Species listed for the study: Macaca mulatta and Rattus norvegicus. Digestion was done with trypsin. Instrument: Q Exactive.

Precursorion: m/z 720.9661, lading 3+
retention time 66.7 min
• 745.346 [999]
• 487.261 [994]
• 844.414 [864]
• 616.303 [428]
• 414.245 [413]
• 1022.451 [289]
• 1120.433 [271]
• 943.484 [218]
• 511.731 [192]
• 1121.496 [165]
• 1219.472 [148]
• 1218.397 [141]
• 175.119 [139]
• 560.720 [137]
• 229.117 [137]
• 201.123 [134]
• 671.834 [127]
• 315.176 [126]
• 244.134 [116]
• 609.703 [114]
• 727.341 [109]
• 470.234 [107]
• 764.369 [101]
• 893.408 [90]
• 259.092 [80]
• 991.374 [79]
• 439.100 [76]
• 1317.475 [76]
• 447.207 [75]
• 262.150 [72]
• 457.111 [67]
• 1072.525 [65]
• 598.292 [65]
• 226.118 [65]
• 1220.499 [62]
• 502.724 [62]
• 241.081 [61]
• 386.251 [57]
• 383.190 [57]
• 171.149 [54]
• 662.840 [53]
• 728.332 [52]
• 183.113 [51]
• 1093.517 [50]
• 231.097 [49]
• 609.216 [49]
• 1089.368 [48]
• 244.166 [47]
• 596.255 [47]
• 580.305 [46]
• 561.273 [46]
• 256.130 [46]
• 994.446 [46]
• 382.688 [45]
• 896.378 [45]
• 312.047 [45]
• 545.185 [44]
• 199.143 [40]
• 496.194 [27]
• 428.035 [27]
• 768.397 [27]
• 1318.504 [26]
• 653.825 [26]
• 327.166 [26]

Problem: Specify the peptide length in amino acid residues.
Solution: 18 residues long.

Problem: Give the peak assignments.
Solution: 175.119 [y1+ +R], 262.150 [y2+ +S], 487.261 [y4+ +PQ], 244.134 [y4++], 616.303 [y5+ +E], 745.346 [y6+ +E], 844.414 [y7+ +V], 943.484 [y8+ +V], 1072.525 [y9+ +E], 315.176 [b3+ +ASR], 414.245 [b4+ +V], 1089.368 [b9+], 545.185 [b9++], 1218.397 [b10+ +E], 609.703 [b10++], 1317.475 [b11+ +V], 470.234 [y4-NH3+], 598.292 [y5-H2O+], 727.341 [y6-H2O+], 496.194 [b9-H3PO4++], 1120.433 [b10-H3PO4+], 560.720 [b10-H3PO4++], 386.251 [a4+], 171.149 [internal-VV-CO], 199.143 [internal-VV], 201.123 [internal-EV-CO], 226.118 [internal-PQ], 229.117 [internal-EV], 231.097 [internal-EE-CO], 241.081 [internal-EE-H2O], 259.092 [internal-EE]

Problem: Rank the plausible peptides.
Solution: ASRVPS(+79.97)S(+79.97)DEEVVEEPQSR
How sure: secure, 99%
Other candidates: none